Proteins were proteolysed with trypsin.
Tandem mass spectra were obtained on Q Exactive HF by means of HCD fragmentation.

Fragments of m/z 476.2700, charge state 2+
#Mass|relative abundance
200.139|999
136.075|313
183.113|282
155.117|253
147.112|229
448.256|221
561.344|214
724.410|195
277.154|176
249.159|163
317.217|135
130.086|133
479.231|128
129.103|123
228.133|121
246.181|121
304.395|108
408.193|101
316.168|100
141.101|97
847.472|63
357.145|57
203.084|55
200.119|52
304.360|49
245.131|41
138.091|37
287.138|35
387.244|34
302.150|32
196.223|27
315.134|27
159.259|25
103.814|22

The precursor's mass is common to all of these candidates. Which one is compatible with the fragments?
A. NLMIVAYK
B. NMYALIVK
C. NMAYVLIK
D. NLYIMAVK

NLYIMAVK, candidate D. Matched b and y ion counts: 3 for A, 2 for B, 1 for C and 7 for D.

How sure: almost certain, 99%
Identified fragments:
y1-H2O: 129.10
y1-NH3: 130.09
imm Y: 136.08
y1: 147.11
a2: 200.14
MA internal: 203.08
b2: 228.13
IM internal: 245.13
y2: 246.18
LY-CO internal: 249.16
LY internal: 277.15
MAV internal: 302.15
IMA internal: 316.17
y3: 317.22
YIM internal: 408.19
y4: 448.26
YIMA internal: 479.23
y5: 561.34
y6: 724.41